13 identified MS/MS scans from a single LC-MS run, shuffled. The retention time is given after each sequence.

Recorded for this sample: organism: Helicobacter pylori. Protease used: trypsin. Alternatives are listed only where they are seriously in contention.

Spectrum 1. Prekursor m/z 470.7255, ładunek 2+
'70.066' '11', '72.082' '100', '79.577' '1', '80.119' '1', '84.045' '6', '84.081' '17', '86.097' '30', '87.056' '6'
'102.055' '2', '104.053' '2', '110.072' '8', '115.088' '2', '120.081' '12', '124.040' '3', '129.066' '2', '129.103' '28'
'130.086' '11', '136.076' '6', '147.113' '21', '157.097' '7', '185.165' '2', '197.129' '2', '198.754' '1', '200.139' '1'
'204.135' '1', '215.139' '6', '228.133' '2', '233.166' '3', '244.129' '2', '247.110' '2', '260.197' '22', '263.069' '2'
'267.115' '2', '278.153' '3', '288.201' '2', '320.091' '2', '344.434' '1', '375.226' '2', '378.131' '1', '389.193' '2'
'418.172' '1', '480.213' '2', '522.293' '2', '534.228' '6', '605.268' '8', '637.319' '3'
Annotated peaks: 72.082 (imm(V)) | 86.097 (imm(L/I)) | 129.103 (a2) | 260.197 (y2) | 147.113 (y1) | 84.081 (imm(K-NH3)) | 120.081 (imm(F)) | 130.086 (y1-NH3) | 157.097 (b2) | 637.319 (y5) | 375.226 (y3) | 522.293 (y4) | 320.091 (internal GM[Oxidation]D) | 263.069 (internal M[Oxidation]D) | 104.053 (imm(M)) | 378.131 (internal DFD)
Candidates:
1) VGM[Oxidation]DFDLK, very high, 99%
RT (min): 55.2

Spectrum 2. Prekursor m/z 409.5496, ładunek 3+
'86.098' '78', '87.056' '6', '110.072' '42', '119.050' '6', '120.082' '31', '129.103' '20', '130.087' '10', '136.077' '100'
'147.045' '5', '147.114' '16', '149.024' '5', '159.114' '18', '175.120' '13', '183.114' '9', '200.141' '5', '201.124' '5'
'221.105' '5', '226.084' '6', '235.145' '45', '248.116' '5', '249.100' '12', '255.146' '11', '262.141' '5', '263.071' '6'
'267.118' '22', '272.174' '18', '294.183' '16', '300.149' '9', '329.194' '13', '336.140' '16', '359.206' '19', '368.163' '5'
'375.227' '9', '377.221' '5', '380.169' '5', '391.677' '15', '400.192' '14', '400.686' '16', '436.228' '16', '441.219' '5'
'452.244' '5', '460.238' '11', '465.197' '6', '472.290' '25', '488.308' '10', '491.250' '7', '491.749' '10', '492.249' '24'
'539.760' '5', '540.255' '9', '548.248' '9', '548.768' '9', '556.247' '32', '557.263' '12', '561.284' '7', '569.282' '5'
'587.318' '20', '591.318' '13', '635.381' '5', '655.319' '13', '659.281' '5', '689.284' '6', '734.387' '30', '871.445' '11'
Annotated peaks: 86.098 (imm(L/I)) | 110.072 (imm(H)) | 120.082 (imm(F)) | 734.387 (y6) | 472.290 (y4) | 587.318 (y5) | 359.206 (y3) | 272.174 (y2) | 436.228 (y7 2+) | 175.120 (y1) | 255.146 (y2-NH3) | 871.445 (y7) | 548.768 (y9-NH3 2+) | 491.250 (y8-H2O 2+) | 87.056 (imm(N)) | 380.169 (internal NQH) | 200.141 (a2)
Candidates:
1) LNQHFDLSPR, very high, 99%
RT (min): 58.6

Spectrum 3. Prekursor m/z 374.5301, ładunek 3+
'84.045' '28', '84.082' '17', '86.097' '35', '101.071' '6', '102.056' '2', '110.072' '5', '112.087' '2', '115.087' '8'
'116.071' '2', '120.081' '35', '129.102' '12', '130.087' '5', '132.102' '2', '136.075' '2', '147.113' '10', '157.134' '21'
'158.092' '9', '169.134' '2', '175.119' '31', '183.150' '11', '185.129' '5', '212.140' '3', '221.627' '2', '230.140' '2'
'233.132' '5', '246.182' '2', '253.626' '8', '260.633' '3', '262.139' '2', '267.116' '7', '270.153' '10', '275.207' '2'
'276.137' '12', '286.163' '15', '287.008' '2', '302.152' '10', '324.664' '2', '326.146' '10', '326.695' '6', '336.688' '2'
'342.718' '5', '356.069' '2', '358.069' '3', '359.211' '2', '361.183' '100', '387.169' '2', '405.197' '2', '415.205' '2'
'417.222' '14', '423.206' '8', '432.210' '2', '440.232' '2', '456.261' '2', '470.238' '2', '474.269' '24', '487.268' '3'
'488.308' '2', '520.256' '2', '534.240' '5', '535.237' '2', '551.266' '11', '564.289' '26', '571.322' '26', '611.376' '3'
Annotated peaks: 361.183 (y3) | 120.081 (imm(F)) | 86.097 (imm(L/I)) | 175.119 (y1) | 84.045 (imm(E-H2O)) | 571.322 (y5) | 474.269 (y4) | 84.082 (imm(K-NH3)) | 286.163 (y5 2+) | 276.137 (b2) | 551.266 (b4) | 158.092 (y1-NH3) | 423.206 (b3) | 101.071 (imm(Q)) | 534.240 (b4-NH3) | 212.140 (b2-CH4SO) | 487.268 (b4-CH4SO) | 102.056 (imm(E)) | 405.197 (b3-H2O) | 359.211 (b3-CH4SO) | 456.261 (y4-H2O) | 324.664 (b5 2+) | 112.087 (imm(R-NH3))
Candidates:
1) M[Oxidation]KFQPLGER, very high, 99%
RT (min): 11.5

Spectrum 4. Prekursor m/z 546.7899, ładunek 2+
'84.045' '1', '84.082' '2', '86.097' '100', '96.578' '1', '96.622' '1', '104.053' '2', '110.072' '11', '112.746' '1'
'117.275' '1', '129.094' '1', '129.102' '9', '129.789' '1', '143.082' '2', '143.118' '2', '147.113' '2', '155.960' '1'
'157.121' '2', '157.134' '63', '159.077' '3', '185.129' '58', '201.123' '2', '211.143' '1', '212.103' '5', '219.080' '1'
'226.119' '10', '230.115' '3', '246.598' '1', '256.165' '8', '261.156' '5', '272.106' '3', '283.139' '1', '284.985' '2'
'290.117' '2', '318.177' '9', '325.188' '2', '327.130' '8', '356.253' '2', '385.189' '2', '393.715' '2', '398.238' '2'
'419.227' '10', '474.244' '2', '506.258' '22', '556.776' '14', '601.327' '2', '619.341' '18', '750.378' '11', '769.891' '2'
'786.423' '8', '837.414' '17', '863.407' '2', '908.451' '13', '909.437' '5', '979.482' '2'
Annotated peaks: 86.097 (imm(L/I)) | 157.134 (a2) | 185.129 (b2) | 506.258 (y5) | 619.341 (y6) | 837.414 (y8) | 908.451 (y9) | 750.378 (y7) | 419.227 (y4) | 129.102 (y1-H2O) | 318.177 (y3) | 256.165 (b3) | 261.156 (y2) | 212.103 (internal AAS-H2O) | 272.106 (internal ASM-H2O) | 230.115 (internal AAS) | 159.077 (internal AS) | 147.113 (y1) | 979.482 (y10) | 325.188 (b4-H2O) | 143.082 (internal AA) | 104.053 (imm(M)) | 601.327 (y6-H2O) | 84.082 (imm(K-NH3)) | 201.123 (internal LS) | 290.117 (internal ASM) | 219.080 (internal SM)
Candidates:
1) IAASMLSTGNK, very high, 99%
RT (min): 31.5

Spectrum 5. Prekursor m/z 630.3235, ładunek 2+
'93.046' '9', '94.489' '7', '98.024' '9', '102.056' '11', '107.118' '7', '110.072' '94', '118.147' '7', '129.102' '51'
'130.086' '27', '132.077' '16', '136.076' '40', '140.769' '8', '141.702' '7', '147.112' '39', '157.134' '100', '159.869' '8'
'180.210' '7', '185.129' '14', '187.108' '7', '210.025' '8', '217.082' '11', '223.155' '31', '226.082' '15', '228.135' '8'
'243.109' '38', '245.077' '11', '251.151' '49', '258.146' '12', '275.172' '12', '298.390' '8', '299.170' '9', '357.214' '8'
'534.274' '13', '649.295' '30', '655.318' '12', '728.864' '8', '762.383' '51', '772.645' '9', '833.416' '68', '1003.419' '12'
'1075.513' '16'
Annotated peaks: 157.134 (a2) | 833.416 (y7) | 129.102 (y1-H2O) | 762.383 (y6) | 147.112 (y1) | 243.109 (internal NQ) | 649.295 (y5) | 130.086 (y1-NH3) | 1075.513 (y9) | 185.129 (b2) | 534.274 (y4) | 275.172 (y2) | 258.146 (y2-NH3) | 299.170 (b3) | 357.214 (y3-NH3) | 228.135 (internal IN)
Candidates:
1) AINQALDC[Carbamidomethyl]VQK, very high, 99%
RT (min): 44.7

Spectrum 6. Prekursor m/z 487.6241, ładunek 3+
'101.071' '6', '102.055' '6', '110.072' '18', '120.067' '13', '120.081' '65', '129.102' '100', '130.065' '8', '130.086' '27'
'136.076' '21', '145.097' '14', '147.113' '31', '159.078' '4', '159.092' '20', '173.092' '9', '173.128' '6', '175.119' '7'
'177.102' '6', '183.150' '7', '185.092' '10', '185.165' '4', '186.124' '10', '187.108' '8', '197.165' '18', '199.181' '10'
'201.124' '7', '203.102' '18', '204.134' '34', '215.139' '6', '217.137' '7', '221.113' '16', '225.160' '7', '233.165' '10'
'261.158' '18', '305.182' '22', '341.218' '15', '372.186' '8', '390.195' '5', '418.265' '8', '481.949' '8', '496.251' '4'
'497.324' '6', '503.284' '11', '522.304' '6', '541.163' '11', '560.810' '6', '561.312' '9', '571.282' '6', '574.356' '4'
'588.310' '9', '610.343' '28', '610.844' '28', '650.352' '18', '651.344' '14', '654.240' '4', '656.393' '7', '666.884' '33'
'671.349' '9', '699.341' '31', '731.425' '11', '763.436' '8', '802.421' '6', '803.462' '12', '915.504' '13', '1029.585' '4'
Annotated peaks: 129.102 (y1-H2O) | 120.081 (imm(F)) | 204.134 (y2) | 666.884 (y12 2+) | 147.113 (y1) | 610.844 (y11 2+ M+1) | 610.343 (y11 2+) | 130.086 (y1-NH3) | 305.182 (y3) | 186.124 (y2-H2O) | 418.265 (y4) | 187.108 (y2-NH3) | 481.949 (parent-NH3 3+) | 201.124 (y4-NH3 2+) | 225.160 (b2-NH3) | 102.055 (imm(E)) | 560.810 (y10 2+) | 522.304 (b9 2+) | 574.356 (y6)
Candidates:
1) KLVNRFEGVLTGK, very high, 99%
RT (min): 96.2

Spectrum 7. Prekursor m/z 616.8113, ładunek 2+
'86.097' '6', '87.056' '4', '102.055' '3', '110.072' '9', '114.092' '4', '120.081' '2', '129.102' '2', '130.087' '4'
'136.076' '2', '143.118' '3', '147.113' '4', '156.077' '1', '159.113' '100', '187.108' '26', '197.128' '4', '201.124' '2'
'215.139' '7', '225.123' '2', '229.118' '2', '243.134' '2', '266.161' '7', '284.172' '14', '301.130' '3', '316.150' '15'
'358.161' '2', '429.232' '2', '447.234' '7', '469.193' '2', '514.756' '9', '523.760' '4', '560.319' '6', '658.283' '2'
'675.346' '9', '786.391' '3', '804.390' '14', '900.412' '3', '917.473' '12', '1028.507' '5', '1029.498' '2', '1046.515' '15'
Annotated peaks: 159.113 (a2) | 187.108 (b2) | 316.150 (b3) | 1046.515 (y8) | 284.172 (y2) | 804.390 (y6) | 917.473 (y7) | 110.072 (imm(H)) | 514.756 (y8-H2O 2+) | 675.346 (y5) | 215.139 (internal EL-CO) | 266.161 (y2-H2O) | 447.234 (y3) | 560.319 (y4) | 86.097 (imm(L/I)) | 1028.507 (y8-H2O) | 147.113 (y1) | 523.760 (y8 2+) | 130.087 (y1-NH3) | 301.130 (internal YH) | 102.055 (imm(E)) | 786.391 (b7) | 243.134 (internal EL) | 429.232 (b4) | 229.118 (internal VE) | 1029.498 (y8-NH3) | 129.102 (y1-H2O) | 358.161 (internal LED) | 225.123 (internal EL-H2O) | 201.124 (internal VE-CO) | 136.076 (imm(Y))
Candidates:
1) SVELEDLYHK, very high, 99%
RT (min): 104.3

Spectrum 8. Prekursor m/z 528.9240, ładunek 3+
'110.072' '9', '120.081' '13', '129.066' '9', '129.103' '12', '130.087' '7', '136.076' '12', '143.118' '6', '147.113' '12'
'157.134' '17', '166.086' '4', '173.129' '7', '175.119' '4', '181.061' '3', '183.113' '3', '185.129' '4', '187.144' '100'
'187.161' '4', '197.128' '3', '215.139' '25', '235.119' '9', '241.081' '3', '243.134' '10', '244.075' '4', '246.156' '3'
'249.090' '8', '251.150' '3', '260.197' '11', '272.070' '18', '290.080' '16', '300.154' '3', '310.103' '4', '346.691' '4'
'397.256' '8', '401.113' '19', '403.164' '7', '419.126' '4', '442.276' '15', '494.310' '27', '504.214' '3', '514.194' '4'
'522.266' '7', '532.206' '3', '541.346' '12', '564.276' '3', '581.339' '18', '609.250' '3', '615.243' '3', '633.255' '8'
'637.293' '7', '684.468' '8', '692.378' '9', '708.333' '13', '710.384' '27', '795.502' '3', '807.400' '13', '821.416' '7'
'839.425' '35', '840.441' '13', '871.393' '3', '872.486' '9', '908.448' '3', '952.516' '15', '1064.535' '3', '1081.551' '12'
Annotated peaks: 187.144 (a2) | 839.425 (y7) | 710.384 (y6) | 494.310 (y4) | 215.139 (b2) | 401.113 (internal EC[Carbamidomethyl]E-H2O) | 581.339 (y5) | 272.070 (internal EC[Carbamidomethyl]-H2O) | 290.080 (internal EC[Carbamidomethyl]) | 952.516 (y8) | 129.103 (y1-H2O) | 1081.551 (y9) | 147.113 (y1) | 260.197 (y2) | 243.134 (internal LE) | 110.072 (imm(H)) | 692.378 (y6-H2O) | 235.119 (internal PH) | 397.256 (y3) | 633.255 (b5) | 821.416 (y7-H2O) | 130.087 (y1-NH3) | 403.164 (internal LEC[Carbamidomethyl]) | 419.126 (internal EC[Carbamidomethyl]E) | 346.691 (y6-H2O 2+) | 197.128 (b2-H2O) | 251.150 (internal HL) | 504.214 (b4) | 532.206 (internal LEC[Carbamidomethyl]E) | 615.243 (b5-H2O) | 1064.535 (y9-NH3)
Candidates:
1) TLEC[Carbamidomethyl]ELEESPHLK, very high, 99%
RT (min): 109.3

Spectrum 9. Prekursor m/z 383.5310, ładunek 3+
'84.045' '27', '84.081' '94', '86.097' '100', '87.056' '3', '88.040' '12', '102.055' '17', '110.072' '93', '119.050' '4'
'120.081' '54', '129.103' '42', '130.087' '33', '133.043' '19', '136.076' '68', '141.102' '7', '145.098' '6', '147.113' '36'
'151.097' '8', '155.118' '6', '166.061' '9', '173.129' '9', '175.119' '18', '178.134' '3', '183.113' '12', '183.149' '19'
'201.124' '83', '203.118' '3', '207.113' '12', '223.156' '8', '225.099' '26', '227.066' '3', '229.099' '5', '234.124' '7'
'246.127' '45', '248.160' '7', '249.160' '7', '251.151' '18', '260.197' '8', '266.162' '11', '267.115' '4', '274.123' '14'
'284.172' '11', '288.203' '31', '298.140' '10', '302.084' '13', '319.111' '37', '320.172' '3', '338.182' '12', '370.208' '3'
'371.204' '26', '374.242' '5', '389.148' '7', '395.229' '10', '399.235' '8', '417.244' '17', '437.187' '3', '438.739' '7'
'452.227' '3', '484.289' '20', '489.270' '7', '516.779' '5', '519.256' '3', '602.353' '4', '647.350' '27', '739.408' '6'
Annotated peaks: 86.097 (imm(L/I)) | 84.081 (imm(K-NH3)) | 110.072 (imm(H)) | 201.124 (a2) | 136.076 (imm(Y)) | 246.127 (internal LC[Carbamidomethyl]-CO) | 129.103 (y1-H2O) | 147.113 (y1) | 130.087 (y1-NH3) | 647.350 (y5) | 225.099 (internal SH) | 371.204 (y3) | 484.289 (y4) | 133.043 (imm(C(cam))) | 274.123 (internal LC[Carbamidomethyl]) | 88.040 (a1) | 338.182 (internal LSH) | 284.172 (y2) | 266.162 (y2-H2O) | 389.148 (b3) | 437.187 (internal C[Carbamidomethyl]LY) | 452.227 (y7-NH3 2+) | 320.172 (internal LSH-H2O)
Candidates:
1) DLC[Carbamidomethyl]LYLSHK, very high, 99%
RT (min): 115.3

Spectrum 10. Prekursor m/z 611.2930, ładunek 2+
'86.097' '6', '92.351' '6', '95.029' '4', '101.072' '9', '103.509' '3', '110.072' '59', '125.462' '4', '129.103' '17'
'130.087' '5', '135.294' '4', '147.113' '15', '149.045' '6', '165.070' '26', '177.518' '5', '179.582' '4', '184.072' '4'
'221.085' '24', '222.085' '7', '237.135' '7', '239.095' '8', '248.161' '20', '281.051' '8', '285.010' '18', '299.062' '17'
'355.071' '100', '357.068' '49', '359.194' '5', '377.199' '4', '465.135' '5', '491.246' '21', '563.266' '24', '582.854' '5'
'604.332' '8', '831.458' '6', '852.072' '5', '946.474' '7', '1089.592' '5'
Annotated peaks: 491.246 (y4) | 248.161 (y2) | 129.103 (y1-H2O) | 147.113 (y1) | 101.072 (imm(Q)) | 604.332 (y5) | 831.458 (y7) | 86.097 (imm(L/I)) | 359.194 (y3-H2O) | 130.087 (y1-NH3) | 377.199 (y3)
Candidates:
1) M[Oxidation]QDNLINETK, very high, 99%
RT (min): 6.2

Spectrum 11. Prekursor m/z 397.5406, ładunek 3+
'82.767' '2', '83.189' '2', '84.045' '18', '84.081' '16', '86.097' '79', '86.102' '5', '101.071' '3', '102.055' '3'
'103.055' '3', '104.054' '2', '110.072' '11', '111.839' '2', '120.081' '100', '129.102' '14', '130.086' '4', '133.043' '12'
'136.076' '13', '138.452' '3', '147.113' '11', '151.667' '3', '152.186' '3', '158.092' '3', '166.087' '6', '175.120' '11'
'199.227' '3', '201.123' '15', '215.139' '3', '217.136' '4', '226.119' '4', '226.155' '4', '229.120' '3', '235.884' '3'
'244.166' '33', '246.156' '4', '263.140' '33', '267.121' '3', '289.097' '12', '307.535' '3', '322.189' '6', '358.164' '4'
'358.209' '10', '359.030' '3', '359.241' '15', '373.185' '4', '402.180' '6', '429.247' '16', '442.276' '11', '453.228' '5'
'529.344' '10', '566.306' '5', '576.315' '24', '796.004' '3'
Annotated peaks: 120.081 (imm(F)) | 86.097 (imm(L/I)) | 244.166 (y2) | 576.315 (y5) | 84.045 (imm(E-H2O)) | 429.247 (y4) | 84.081 (imm(K-NH3)) | 201.123 (internal VE-CO) | 129.102 (y1-H2O) | 147.113 (y1) | 358.209 (y3) | 226.119 (b3-H2O) | 226.155 (y2-H2O) | 130.086 (y1-NH3) | 358.164 (internal VEE) | 102.055 (imm(E)) | 229.120 (internal VE)
Candidates:
1) GSVEEIFANPK, very high, 99%
RT (min): 118.6

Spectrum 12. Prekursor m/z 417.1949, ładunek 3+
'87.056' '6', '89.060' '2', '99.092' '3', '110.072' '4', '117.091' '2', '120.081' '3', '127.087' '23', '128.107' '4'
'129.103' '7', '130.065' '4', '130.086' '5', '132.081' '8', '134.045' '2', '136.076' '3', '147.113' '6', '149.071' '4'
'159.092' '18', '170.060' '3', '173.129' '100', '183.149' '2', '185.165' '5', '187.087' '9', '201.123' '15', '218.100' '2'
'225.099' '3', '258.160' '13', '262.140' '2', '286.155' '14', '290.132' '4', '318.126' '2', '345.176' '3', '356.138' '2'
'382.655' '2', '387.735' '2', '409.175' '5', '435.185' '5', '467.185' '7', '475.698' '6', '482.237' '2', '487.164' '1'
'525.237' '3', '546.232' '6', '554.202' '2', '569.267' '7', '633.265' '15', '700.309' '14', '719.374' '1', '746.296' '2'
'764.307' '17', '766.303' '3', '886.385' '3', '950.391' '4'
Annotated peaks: 173.129 (a2) | 159.092 (imm(W)) | 764.307 (y6) | 201.123 (b2) | 633.265 (y5) | 700.309 (y6-CH4SO) | 286.155 (internal VW) | 258.160 (internal VW-CO) | 467.185 (y7-NH3 2+) | 129.103 (y1-H2O) | 569.267 (y5-CH4SO) | 546.232 (y4) | 147.113 (y1) | 475.698 (y7 2+) | 409.175 (y3) | 130.086 (y1-NH3) | 110.072 (imm(H)) | 950.391 (y7) | 290.132 (internal WM-CO) | 886.385 (y7-CH4SO) | 345.176 (y3-CH4SO) | 525.237 (y8 2+) | 225.099 (internal SH) | 382.655 (y6 2+) | 262.140 (y2) | 356.138 (internal MSH) | 482.237 (y4-CH4SO) | 746.296 (y6-H2O) | 318.126 (internal WM) | 487.164 (internal SHM[Oxidation]D)
Candidates:
1) SLVWMSHM[Oxidation]DK, very high, 99%
RT (min): 66.4

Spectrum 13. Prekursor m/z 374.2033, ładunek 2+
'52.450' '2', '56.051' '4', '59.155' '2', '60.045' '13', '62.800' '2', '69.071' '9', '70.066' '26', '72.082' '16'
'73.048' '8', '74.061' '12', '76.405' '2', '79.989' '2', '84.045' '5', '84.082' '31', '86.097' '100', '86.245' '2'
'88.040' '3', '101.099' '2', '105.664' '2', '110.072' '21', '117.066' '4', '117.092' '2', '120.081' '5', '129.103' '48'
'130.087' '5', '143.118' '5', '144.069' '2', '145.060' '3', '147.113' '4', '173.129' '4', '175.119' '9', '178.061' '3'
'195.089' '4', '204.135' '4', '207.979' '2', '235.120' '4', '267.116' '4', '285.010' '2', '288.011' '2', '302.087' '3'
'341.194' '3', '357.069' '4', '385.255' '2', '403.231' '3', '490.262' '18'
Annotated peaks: 86.097 (imm(L/I)) | 490.262 (y4) | 60.045 (a1) | 175.119 (y1) | 117.066 (a2) | 403.231 (y3) | 145.060 (b2) | 88.040 (imm(D))
Candidates:
1) SGISLDR, high, 95%
RT (min): 1.2